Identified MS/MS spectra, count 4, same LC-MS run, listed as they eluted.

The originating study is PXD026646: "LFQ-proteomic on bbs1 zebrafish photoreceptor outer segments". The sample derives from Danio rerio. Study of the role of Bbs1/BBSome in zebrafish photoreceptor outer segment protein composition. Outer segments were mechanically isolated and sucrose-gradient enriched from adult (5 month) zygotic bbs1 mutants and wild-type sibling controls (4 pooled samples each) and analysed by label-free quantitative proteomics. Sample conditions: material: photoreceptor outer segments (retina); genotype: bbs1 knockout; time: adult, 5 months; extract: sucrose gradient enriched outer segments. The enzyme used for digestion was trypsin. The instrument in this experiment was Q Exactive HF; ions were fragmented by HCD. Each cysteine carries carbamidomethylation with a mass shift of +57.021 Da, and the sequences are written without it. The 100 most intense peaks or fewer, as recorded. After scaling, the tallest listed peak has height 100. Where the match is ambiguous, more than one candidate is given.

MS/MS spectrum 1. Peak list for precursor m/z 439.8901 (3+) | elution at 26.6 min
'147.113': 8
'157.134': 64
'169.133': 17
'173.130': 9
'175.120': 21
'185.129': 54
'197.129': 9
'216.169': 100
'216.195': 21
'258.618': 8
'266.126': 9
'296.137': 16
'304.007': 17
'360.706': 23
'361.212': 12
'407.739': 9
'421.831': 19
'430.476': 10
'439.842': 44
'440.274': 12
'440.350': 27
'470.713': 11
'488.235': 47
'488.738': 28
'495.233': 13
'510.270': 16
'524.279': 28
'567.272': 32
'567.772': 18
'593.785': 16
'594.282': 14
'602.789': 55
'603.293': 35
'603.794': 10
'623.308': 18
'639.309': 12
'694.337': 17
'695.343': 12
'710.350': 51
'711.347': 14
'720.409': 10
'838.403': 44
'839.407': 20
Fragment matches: 175.120 -> y1, 510.270 -> y4, 639.309 -> y5, 710.350 -> y6, 838.403 -> y7, 488.235 -> y8(2+), 567.272 -> y10(2+), 602.789 -> y11(2+), 185.129 -> b2, 593.785 -> y11-18(2+), 157.134 -> a2, 266.126 -> int. HQ, 296.137 -> int. SAH, 488.738 -> y8(2+) isotope, 567.772 -> y10(2+) isotope, 594.282 -> y11-18(2+) isotope, 603.293 -> y11(2+) isotope, 603.794 -> y11(2+) 2nd isotope, 711.347 -> y6 isotope, 839.407 -> y7 isotope
First choice: LASAHQAESFTR
Chance of being right: 99%
Close rivals: none found
Calculated mass: 1316.6473 Da | Backbone bonds with an ion: 8 of 11 | Protein match: Uncharacterized protein ccdc136b isoform X1 (ccdc136b, A0A8M2BBU7) | Observed mass: 1316.648 Da

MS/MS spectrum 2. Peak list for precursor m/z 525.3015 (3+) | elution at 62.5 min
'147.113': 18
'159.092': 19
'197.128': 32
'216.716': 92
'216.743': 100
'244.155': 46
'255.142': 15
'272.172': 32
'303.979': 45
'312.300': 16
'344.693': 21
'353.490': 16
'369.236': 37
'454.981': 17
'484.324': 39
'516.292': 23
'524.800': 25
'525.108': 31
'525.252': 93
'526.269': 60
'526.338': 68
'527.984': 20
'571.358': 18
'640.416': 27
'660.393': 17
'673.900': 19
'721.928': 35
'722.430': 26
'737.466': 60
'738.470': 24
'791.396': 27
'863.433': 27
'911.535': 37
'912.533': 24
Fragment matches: 272.172 -> y2, 484.324 -> y4, 640.416 -> y6, 737.466 -> y7, 369.236 -> y7(2+), 911.535 -> y9, 721.928 -> y14(2+), 255.142 -> y2-17, 722.430 -> y14(2+) isotope, 738.470 -> y7 isotope, 912.533 -> y9 isotope
First choice: MPVVVHSSPGVVLPR
Chance of being right: 90%
Close rivals: none found
Calculated mass: 1572.8810 Da | Backbone bonds with an ion: 6 of 14 | Protein match: Carnitine O-acetyltransferase (crata, Q642H6) | Observed mass: 1572.883 Da

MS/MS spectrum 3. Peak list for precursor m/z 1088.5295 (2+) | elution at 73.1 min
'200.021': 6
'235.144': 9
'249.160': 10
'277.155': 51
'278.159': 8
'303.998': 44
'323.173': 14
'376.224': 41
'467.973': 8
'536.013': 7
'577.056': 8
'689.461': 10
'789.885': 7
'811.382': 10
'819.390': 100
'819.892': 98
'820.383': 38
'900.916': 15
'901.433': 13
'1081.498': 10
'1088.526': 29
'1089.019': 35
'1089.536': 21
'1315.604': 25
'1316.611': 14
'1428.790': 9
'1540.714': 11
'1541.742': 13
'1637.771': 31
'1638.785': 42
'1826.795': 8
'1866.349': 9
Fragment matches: 1081.498 -> y9, 1315.604 -> y11, 1540.714 -> y13, 1637.771 -> y14, 819.390 -> y14(2+), 900.916 -> y15(2+), 277.155 -> b2, 376.224 -> b3, 249.160 -> a2, 1088.526 -> p(2+), 323.173 -> int. PPQ, 278.159 -> b2 isotope, 819.892 -> y14(2+) isotope, 1089.019 -> p(2+) isotope, 1316.611 -> y11 isotope, 1638.785 -> y14 isotope
First choice: LYVYPPQPHTFGDEWQAK
Chance of being right: 90%
Close rivals: none found
Calculated mass: 2175.0425 Da | Backbone bonds with an ion: 6 of 17 | Protein match: Cytochrome c oxidase subunit 4 (cox4i2, Q6PBL1) | Observed mass: 2175.044 Da

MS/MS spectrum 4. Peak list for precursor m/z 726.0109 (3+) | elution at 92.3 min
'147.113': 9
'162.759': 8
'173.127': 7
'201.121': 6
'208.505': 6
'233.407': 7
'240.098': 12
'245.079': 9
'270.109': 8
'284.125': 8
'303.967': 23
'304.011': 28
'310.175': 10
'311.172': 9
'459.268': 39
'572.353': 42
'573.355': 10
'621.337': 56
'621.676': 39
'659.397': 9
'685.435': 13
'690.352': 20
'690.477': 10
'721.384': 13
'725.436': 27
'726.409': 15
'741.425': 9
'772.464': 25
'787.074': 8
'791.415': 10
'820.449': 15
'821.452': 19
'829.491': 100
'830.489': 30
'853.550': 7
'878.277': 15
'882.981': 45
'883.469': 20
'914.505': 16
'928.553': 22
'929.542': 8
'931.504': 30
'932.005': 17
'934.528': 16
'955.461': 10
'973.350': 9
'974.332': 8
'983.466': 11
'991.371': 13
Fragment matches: 459.268 -> y4, 572.353 -> y5, 685.435 -> y6, 772.464 -> y7, 829.491 -> y8, 928.553 -> y9, 878.277 -> b7, 991.371 -> b8, 973.350 -> b8-18, 974.332 -> b8-17, 573.355 -> y5 isotope, 830.489 -> y8 isotope
First choice: ENEM[+15.9949]DENLEQVGSIIGNLR
Chance of being right: 90%
Close rivals: none found
Calculated mass: 2175.0114 Da | Backbone bonds with an ion: 8 of 18 | Protein match: Synaptosomal-associated protein 25-B (snap25b, Q6PC54) | Observed mass: 2175.011 Da